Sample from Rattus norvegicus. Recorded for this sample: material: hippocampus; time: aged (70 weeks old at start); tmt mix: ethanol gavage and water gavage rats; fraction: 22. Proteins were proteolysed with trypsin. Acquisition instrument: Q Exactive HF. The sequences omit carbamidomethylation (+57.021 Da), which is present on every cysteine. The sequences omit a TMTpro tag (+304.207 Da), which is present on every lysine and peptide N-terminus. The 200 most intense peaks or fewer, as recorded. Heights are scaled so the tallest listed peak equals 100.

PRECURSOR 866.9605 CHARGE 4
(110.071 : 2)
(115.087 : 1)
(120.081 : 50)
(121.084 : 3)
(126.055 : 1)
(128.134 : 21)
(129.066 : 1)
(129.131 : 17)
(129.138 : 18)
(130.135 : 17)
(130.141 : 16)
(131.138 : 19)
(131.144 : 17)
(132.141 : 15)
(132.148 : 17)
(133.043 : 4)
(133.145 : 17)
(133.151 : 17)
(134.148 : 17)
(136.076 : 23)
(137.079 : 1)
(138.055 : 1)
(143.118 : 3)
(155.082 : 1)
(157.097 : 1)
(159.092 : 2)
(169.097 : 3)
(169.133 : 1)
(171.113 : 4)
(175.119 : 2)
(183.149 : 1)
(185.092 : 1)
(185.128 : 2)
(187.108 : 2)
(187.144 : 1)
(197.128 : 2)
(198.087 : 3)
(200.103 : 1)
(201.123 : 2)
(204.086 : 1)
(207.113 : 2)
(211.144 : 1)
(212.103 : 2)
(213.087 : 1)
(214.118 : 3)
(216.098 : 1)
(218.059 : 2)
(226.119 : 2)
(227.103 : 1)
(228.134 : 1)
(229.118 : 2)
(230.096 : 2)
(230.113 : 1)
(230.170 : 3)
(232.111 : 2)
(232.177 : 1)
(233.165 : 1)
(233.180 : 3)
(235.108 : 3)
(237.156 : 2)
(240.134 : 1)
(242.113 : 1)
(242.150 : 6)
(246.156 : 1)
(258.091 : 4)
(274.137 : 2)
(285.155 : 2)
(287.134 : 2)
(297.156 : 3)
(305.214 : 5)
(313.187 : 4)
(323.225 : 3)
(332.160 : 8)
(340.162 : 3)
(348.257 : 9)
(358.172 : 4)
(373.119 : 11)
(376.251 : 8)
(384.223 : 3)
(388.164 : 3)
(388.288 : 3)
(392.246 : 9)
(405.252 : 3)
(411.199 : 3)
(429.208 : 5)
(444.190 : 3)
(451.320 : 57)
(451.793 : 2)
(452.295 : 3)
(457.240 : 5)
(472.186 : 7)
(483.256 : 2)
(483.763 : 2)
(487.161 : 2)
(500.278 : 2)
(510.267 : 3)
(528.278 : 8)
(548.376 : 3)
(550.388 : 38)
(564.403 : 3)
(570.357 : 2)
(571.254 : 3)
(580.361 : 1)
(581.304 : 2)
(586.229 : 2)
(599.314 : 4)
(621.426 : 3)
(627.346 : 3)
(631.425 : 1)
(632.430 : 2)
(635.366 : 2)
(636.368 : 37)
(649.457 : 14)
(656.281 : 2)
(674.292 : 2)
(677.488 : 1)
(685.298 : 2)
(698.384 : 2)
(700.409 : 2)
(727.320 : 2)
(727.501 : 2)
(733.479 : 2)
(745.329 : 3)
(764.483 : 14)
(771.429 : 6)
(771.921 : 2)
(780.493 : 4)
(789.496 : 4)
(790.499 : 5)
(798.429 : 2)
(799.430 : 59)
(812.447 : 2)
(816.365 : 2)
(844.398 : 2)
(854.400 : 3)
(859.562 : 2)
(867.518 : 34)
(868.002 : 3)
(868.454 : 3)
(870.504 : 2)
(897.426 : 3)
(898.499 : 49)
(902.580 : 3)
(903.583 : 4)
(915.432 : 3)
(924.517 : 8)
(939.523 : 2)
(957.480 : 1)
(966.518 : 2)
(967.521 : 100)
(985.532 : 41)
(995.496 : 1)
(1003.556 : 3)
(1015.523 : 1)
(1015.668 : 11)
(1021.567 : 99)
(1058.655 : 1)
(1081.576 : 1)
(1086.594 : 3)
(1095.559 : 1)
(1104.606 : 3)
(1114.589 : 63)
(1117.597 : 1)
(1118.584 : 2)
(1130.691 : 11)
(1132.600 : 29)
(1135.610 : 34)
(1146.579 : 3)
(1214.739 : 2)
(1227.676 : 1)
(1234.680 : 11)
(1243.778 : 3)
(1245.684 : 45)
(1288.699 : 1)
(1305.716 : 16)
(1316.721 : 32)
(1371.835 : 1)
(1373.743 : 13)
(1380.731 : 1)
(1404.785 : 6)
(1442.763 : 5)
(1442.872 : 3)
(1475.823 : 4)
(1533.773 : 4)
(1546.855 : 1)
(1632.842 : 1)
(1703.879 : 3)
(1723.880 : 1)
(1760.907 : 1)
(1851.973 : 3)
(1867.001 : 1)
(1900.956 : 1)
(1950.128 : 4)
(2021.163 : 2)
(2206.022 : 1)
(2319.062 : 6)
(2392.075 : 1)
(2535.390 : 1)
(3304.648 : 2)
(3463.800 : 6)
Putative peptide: SPFYVSFLAGCVAGSAAAVAVNPCDVVK (99%)
Share of listed intensity explained: 78% | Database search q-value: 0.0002
Annotated peaks: b(6)-H2O at 967.52, y(6) at 1021.57, b(7)-H2O at 1114.59, b(4) at 799.43, y(1) at 451.32, imm F at 120.08, b(5) at 898.50, b(8) at 1245.68, b(6) at 985.53, y(2) at 550.39, b(3) at 636.37, y(7) at 1135.61, b(9) at 1316.72, b(7) at 1132.60, imm Y at 136.08, reporter ion at 128.13, reporter ion at 131.14, reporter ion at 129.14, reporter ion at 132.15, reporter ion at 134.15, reporter ion at 129.13, reporter ion at 131.14, reporter ion at 133.15, reporter ion at 130.14, reporter ion at 133.15, reporter ion at 130.14, y(9) at 1305.72, reporter ion at 132.14, y(4) at 764.48, y(3) at 649.46, b(10) at 1373.74, y(8) at 1234.68, int. PCD at 373.12, b(1) at 392.25, y(5) at 924.52, int. PCDV at 472.19, y(10) at 1404.79, int. LAG at 242.15, intact tag at 305.21, int. AAAV at 313.19, int. VA at 171.11, int. PC at 258.09, imm C(cam) at 133.04, y(11) at 1475.82, b(11) at 1533.77, b(13) at 1703.88, int. PCDVV at 571.25, imm F M+1 at 121.08, int. VS-H2O at 169.10, int. VAVN at 384.22, int. SF at 235.11, y(6)-H2O at 1003.56, a(7) at 1104.61, int. VA-CO at 143.12, int. AGCV at 388.16, int. VN at 214.12, int. AGS-H2O at 198.09, y(3)-NH3 at 632.43, y(7)-NH3 at 1118.58, int. AVN at 285.16, int. NPCD at 487.16, int. SF-CO at 207.11, a(5) at 870.50, int. GC at 218.06, int. AGSA at 287.13, int. LA at 185.13, int. PC-CO at 230.10, int. VS at 187.11, int. NP at 212.10, y(12) at 1546.86, b(14) at 1760.91, imm Y M+1 at 137.08, b(12) at 1632.84, int. VAG at 228.13, y(9)-NH3 at 1288.70, int. AG at 129.07, y(7)-H2O at 1117.60, int. AGS at 216.10, b(8)-H2O at 1227.68, int. SAA at 230.11, b(16)-H2O at 1900.96